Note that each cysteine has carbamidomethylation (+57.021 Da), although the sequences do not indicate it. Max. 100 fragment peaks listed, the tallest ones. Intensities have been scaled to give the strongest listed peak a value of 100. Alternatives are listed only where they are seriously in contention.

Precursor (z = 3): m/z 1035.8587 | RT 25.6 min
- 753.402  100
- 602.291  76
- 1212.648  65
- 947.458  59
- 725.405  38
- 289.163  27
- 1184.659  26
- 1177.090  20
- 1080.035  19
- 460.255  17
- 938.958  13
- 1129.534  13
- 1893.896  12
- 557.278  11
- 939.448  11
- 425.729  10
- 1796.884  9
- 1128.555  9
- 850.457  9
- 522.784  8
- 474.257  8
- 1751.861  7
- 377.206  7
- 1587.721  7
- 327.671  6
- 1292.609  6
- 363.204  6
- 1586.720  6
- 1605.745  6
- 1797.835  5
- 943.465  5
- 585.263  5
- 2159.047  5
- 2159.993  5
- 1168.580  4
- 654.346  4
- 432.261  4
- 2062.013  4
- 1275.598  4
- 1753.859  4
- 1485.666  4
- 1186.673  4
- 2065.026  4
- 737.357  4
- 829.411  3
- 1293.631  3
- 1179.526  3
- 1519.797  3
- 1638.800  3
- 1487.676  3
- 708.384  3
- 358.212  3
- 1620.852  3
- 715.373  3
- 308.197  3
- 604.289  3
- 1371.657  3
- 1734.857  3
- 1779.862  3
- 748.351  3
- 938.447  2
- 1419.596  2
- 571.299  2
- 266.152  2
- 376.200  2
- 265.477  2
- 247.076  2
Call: RGTQNPVPPPPAPPLTNNQGENNIPTDNR
Certainty: near certain
Modified residues: none
Molecular formula: C131H209N43O45
Mass error: +5.0 ppm
Backbone bonds with an ion: 16 of 28
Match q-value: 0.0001
Observed mass: 3104.554 Da
Explained peaks: b7 = 753.402, y5 = 602.291, b12 = 1212.648, y17^2 = 947.458, a7 = 725.405, y2 = 289.163, a12 = 1184.659, y22^2 = 1177.090, y20^2 = 1080.035, PPPPA internal = 460.255, y17-17^2 = 938.958, y10 = 1129.534, y17 = 1893.896, b5 = 557.278, b8^2 = 425.729, y16 = 1796.884, y21^2 = 1128.555, b8 = 850.457, b10^2 = 522.784, b9^2 = 474.257, b7^2 = 377.206, y14+i = 1587.721, b6^2 = 327.671, PPPA internal = 363.204, y14 = 1586.720, y8 = 943.465, y5-17 = 585.263, y20 = 2159.047, y22-17^2 = 1168.580, y19 = 2062.013, y13 = 1485.666, y7 = 829.411, y6 = 715.373, PPL internal = 308.197, y17-18^2 = 938.447, PPA internal = 266.152

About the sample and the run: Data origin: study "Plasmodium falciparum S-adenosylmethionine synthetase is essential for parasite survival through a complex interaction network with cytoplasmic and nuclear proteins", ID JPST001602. The sample: organism: Plasmodium falciparum; strain: NF54; extract: streptavidin pull-down of biotinylated proteins; method: nanoLC-MS/MS Orbitrap Exploris 480 DDA positive mode. The peptides come from proteins digested with trypsin. Fragmentation type: HCD.